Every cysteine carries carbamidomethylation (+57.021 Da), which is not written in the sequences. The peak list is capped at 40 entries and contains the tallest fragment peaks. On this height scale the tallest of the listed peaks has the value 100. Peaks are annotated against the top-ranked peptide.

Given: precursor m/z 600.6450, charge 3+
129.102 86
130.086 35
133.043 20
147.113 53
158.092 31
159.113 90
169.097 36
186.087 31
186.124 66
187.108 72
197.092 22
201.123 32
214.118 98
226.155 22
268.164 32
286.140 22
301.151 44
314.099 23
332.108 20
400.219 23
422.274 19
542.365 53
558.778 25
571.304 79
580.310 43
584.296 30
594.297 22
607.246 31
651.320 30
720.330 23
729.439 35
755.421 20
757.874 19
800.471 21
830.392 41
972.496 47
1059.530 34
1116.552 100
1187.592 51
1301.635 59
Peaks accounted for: y(1)+ (147.113), y(5)+ (542.365), y(9)+ (972.496), y(10)+ (1059.530), y(11)+ (1116.552), y(11)++ (558.778), y(12)+ (1187.592), y(12)++ (594.297), y(13)+ (1301.635), y(13)++ (651.320), y(15)++ (757.874), b(2)+ (187.108), b(4)+ (400.219), y(1)-H2O+ (129.102), y(1)-NH3+ (130.086), b(2)-H2O+ (169.097), b(3)-H2O+ (268.164), a(2)+ (159.113), int. NA-CO (158.092), int. NA (186.087), int. VN-CO (186.124), int. VN (214.118), int. PK (226.155), int. SVN (301.151)
Candidates:
1. VSVNVNAGSGDEEGPKLK	99%
Elemental formula: C75H126N22O29
Precursor neutral mass: 1798.913 Da
Order not fixed by the main ion series: V1-S2, G10-E13, G14-L17

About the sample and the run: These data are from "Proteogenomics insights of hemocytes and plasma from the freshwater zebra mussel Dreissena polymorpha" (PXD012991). Source species: Dreissena polymorpha. The protease here was trypsin. The instrument in this experiment was Q Exactive.